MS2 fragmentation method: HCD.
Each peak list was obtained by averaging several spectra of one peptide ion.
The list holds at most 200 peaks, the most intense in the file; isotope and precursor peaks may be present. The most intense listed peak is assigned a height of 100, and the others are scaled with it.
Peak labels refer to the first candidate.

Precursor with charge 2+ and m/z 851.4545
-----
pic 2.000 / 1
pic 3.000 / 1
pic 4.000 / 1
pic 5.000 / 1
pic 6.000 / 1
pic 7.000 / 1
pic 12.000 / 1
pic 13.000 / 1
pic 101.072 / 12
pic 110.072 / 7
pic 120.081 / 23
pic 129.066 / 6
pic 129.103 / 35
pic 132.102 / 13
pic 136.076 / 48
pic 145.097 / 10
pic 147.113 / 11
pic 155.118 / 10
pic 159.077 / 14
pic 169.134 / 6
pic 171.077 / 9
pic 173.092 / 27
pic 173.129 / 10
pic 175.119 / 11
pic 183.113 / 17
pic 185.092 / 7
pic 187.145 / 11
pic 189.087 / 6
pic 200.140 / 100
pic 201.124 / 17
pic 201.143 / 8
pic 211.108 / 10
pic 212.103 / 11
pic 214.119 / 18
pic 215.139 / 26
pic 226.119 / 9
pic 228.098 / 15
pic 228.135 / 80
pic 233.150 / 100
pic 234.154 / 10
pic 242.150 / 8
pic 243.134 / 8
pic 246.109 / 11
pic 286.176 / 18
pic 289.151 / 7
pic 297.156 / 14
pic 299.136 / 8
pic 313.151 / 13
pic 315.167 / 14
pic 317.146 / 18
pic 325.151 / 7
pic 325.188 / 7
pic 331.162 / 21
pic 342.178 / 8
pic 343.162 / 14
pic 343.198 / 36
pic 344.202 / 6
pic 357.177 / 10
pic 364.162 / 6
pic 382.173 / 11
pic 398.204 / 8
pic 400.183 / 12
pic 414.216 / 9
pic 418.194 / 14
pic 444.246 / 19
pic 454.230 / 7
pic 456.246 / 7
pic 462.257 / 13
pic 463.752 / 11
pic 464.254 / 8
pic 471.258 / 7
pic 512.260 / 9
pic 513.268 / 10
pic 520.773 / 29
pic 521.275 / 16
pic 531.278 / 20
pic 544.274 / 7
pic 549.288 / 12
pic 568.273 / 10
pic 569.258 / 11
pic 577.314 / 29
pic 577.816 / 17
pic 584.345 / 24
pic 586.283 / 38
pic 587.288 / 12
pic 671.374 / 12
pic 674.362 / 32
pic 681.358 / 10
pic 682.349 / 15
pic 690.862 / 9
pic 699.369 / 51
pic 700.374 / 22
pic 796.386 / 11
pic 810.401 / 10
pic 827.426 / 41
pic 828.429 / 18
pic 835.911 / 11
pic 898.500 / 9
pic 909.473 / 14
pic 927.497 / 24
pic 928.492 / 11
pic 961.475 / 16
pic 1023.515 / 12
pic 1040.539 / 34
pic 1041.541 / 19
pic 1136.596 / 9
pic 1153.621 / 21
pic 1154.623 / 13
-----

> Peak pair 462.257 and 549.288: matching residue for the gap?
Gap 87.031: serine (S), residue mass 87.032.

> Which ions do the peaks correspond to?
101.072  imm. Q
129.066  internal-GA
132.102  y1
145.097  internal-AT-28
159.077  internal-TG
171.077  internal-ST-18
173.092  internal-AT
173.129  internal-LS-28
183.113  internal-LS-18
189.087  internal-ST
200.140  a2
201.124  internal-LS
201.143  a2 13C
211.108  b2-17
214.119  internal-VN
215.139  y2-18
228.098  internal-STG-18
228.135  b2
233.150  y2
234.154  y2 13C
242.150  internal-IQ
246.109  internal-STG
286.176  y3-18
315.167  a3
317.146  internal-STGA
325.151  b3-18
331.162  internal-TGAT
342.178  internal-QVN
343.162  b3
343.198  y4-18
344.202  y4-18 13C
357.177  internal-DIQ
444.246  y5-18
454.230  b4-17
456.246  internal-DIQV
462.257  y5
463.752  b8^2
464.254  b8^2 13C
471.258  b4
512.260  b9-17^2
520.773  b9^2
521.275  b9^2 13C
531.278  y6-18
549.288  y6
568.273  b5-18
569.258  b5-17
577.314  b10^2
577.816  b10^2 13C
586.283  b5
587.288  b5 13C
671.374  a6
681.358  b6-18
690.862  b13-18^2
699.369  b6
700.374  b6 13C
810.401  b7-17
827.426  b7
828.429  b7 13C
909.473  b8-17
1023.515  b9-17
1040.539  b9
1041.541  b9 13C
1136.596  b10-17
1153.621  b10
1154.623  b10 13C

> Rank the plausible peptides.
NLDKDIQVNLSTGATL
Match probability: 99%

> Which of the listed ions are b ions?
b2, b3, b4, b5, b6, b7, b8, b9 and b10.

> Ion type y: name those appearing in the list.
y1, y2, y5 and y6.